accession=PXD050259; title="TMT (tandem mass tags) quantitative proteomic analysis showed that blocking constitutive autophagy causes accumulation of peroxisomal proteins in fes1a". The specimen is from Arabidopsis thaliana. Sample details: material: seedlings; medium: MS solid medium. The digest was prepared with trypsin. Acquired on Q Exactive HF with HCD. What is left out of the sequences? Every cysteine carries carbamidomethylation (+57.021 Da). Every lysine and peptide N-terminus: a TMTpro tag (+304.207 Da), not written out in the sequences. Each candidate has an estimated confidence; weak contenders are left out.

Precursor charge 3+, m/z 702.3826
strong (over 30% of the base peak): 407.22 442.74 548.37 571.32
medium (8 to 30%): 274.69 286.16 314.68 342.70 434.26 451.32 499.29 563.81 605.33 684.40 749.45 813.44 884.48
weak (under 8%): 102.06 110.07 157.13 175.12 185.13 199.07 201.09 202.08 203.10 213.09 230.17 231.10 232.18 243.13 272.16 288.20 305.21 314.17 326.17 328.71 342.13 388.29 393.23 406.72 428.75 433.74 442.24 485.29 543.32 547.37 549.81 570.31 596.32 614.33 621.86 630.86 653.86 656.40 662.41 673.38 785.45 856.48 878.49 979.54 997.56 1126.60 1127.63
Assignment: EHIEALETESNPK 99%
Modified residues: only the fixed ones | Formula: C79[13C]14H151N19[15N]4O31 | Error: -1.8 ppm | Backbone bonds with an ion: 12 of 12 | Measured neutral mass: 2104.126 Da | Order taken from the database: none
Identified fragments: y(1) (451.32), y(2) (548.37), y(2)++ (274.69), y(3) (662.41), y(4) (749.45), y(5) (878.49), y(6) (979.54), b(1) (434.26), b(2) (571.32), b(2)++ (286.16), b(3) (684.40), b(3)++ (342.70), b(4) (813.44), b(4)++ (407.22), b(5) (884.48), b(5)++ (442.74), b(6) (997.56), b(6)++ (499.29), b(7) (1126.60), b(7)++ (563.81), b(8)++ (614.33), b(5)-H2O++ (433.74), b(8)-H2O++ (605.33), a(2) (543.32), a(3) (656.40), a(4) (785.45), a(5) (856.48), internal AL-CO (157.13), internal AL (185.13), internal EA (201.09), internal SN (202.08), internal ET-CO (203.10), internal ET-H2O (213.09), internal ET (231.10), internal IE (243.13), internal IEA (314.17), imm. E (102.06), imm. H (110.07), tag ion (305.21)